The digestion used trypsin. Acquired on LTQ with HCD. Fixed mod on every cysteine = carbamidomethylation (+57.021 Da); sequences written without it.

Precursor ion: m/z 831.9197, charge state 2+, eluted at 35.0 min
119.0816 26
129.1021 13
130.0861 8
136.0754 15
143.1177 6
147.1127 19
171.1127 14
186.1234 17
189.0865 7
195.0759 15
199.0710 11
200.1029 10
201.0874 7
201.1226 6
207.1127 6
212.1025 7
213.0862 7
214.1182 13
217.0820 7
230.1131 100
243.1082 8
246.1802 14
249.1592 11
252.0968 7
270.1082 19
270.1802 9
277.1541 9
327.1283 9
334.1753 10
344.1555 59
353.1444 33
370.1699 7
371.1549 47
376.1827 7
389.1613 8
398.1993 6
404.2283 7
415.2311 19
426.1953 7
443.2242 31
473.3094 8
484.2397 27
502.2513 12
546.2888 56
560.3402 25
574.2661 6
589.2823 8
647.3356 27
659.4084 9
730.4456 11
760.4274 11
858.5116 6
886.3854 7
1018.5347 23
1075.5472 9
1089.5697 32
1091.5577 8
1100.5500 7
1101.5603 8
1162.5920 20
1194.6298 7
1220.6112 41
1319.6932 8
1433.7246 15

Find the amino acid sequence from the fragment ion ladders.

Converting the precursor at m/z 831.9197 (2+) to neutral mass gives 1661.825 Da.

y series from the C-terminal end, starting value H2O + H+ (19.018):
y1 147.1127: +128.0949 = K
y2 246.1802: +99.0675 = V
y4 473.3094: +227.1292 = tentatively A + R, or L/I + N, or Q + V, order unknown
y5 560.3402: +87.0308 = S
y6 659.4084: +99.0682 = V
y7 730.4456: +71.0372 = A
y8 858.5116: +128.0660 = Q
y9 1018.5347: +160.0231 = C(+57.02)
y10 1089.5697: +71.0350 = A
y11 1220.6112: +131.0415 = M
y13 1433.7246: +213.1134 = tentatively G + R, or N + V, order unknown
Taking the last y ion from MH+ leaves 229.11 = tentatively Q + T, order unknown

b series, read from the N-terminus, beginning at a proton (1.007):
b2 230.1131: +229.1058 = tentatively Q + T, order unknown
b3 344.1555: +114.0424 = N
b4 443.2242: +99.0687 = V
b5 574.2661: +131.0419 = M

Partial sequence: (229.1058 Da)NVMACQAVS(227.1292 Da)VK.

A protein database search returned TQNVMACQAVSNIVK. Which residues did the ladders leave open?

229.1058 = TQ (calculated 229.106)
227.1292 = NI (calculated 227.127)
The peptide's calculated mass is 1661.823 Da.

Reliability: 99%
Fragment matches: y1 +K at 147.1127; y2 +V at 246.1802; y4 +NI at 473.3094; y5 +S at 560.3402; y6 +V at 659.4084; y7 +A at 730.4456; y8 +Q at 858.5116; y9 +C at 1018.5347; y10 +A at 1089.5697; y11 +M at 1220.6112; y13 +NV at 1433.7246; b2 +TQ at 230.1131; b3 +N at 344.1555; b4 +V at 443.2242; b5 +M at 574.2661; y1-H2O at 129.1021; y1-NH3 at 130.0861; b2-H2O at 212.1025; b2-NH3 at 213.0862; b3-NH3 at 327.1283; b4-NH3 at 426.1953; a4 at 415.2311; internal AV-CO at 143.1177; internal AV at 171.1127; internal NV-CO at 186.1234; internal QA at 200.1029; internal NV at 214.1182; internal QN at 243.1082